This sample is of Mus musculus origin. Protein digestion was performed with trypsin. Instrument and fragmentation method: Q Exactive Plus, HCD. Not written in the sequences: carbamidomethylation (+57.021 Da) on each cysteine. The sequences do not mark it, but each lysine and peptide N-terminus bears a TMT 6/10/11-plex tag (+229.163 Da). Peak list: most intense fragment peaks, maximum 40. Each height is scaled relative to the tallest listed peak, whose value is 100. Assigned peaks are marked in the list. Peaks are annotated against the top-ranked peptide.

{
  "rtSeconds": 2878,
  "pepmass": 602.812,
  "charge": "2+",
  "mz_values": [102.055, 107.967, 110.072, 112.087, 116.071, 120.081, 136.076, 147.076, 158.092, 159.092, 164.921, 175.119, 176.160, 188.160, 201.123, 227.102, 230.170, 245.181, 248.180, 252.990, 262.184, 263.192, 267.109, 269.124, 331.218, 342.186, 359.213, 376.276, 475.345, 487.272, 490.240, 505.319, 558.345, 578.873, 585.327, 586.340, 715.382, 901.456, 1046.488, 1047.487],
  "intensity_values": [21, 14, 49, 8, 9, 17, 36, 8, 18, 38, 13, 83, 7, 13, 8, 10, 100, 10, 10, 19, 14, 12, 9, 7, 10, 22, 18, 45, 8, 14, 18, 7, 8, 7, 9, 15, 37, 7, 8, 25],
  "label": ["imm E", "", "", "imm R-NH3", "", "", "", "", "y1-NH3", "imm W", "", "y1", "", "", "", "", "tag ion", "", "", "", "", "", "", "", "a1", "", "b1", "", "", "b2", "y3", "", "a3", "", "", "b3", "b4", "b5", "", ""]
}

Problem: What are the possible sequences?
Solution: EQVEWER
Confidence: very strong, 99%

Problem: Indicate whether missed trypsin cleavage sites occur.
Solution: None were missed.

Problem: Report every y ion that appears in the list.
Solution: y1 and y3.